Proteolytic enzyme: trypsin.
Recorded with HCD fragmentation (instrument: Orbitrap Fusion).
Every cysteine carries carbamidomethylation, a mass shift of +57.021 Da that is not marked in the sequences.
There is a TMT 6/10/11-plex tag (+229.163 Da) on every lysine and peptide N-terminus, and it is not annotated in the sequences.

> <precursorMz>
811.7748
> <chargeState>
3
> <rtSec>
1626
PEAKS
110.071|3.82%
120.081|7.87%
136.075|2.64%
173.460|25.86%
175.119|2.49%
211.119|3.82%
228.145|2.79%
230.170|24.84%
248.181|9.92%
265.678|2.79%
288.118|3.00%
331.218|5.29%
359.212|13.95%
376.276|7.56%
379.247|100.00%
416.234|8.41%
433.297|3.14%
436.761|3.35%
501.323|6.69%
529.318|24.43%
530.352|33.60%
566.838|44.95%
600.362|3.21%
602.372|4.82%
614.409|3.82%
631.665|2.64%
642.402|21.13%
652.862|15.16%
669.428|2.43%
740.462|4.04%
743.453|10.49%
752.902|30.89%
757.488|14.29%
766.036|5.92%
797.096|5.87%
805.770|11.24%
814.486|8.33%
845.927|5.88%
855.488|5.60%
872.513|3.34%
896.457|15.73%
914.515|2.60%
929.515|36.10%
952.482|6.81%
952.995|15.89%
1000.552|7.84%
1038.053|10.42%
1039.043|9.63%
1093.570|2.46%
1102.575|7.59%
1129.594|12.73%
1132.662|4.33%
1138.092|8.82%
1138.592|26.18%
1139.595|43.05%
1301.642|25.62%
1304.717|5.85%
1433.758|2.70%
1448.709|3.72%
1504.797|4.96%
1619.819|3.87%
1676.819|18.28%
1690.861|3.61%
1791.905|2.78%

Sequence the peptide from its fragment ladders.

For the precursor at m/z 811.7748 in charge state 3+, the neutral mass is 2432.303 Da.

y ladder from the C-terminus, baseline water + proton = 19.018:
y1 376.276: +357.258 = K(+229.16)
y2 433.297: +57.021 = G
y3 530.352: +97.055 = P
y5 757.488: +227.136 = a gap that could be A + R, or L/I + N, or Q + V
y6 872.513: +115.025 = D
y8 1132.662: +260.149 = a gap that could be F + L/I
y10 1304.717: +172.055 = a gap that could be D + G
y11 1433.758: +129.041 = E
y12 1504.797: +71.039 = A
y13 1619.819: +115.022 = D
y14 1690.861: +71.042 = A
y15 1791.905: +101.044 = T
Between the last y ion and the whole peptide (MH+): 641.40 = a stretch of undetermined residues

The b series is read from the N-terminus and starts from a proton (1.007):
b1 359.212: +358.205 = E with the terminal +229.16
b2 416.234: +57.022 = G
b3 529.318: +113.084 = L/I
b4 642.402: +113.084 = L/I
b5 743.453: +101.051 = T
b6 814.486: +71.033 = A
b7 929.515: +115.029 = D
b8 1000.552: +71.037 = A
b9 1129.594: +129.042 = E
b11 1301.642: +172.048 = a gap that could be D + G
b12 1448.709: +147.067 = F
b14 1676.819: +228.110 = a gap that could be D + L/I, or E + V, or M + P

Joining the ladders at b 1448.709 and y 872.513: 113.10 = L/I

Result: EGLLTADAE[172.048 Da]FLD[227.136 Da]PGK, incomplete where a mass is shown. Any L could be I.

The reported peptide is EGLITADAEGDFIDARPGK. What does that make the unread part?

172.048 = GD (calculated 172.048)
227.136 = AR (calculated 227.138)
The peptide's calculated mass is 2432.295 Da.

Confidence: high
Peak assignments: y5^2+ (379.247); y8^2+ (566.838); b7 (929.515); y3 (530.352); y12^2+ (752.902); b11 (1301.642); cleaved tag (230.170); b3 (529.318); b4 (642.402); b14 (1676.819); y16^2+ (952.995); y15^2+ (896.457); y10^2+ (652.862); y5 (757.488); b1 (359.212); b9 (1129.594); precursor-18^3+ (805.770); b5 (743.453); y18^2+ (1038.053); b2 (416.234); b6 (814.486); imm F (120.081); b8 (1000.552); y1 (376.276); b16^2+ (952.482); a3 (501.323); y14^2+ (845.927); y10 (1304.717); y6-17 (855.488); a1 (331.218); y12 (1504.797); y8 (1132.662); y5-17 (740.462); y13 (1619.819); a4 (614.409); b12 (1448.709); y14 (1690.861); y6^2+ (436.761); y6 (872.513); y2 (433.297); internal TAD (288.118); y3^2+ (265.678); internal AR (228.145); y15 (1791.905); y11 (1433.758); y4-17 (669.428)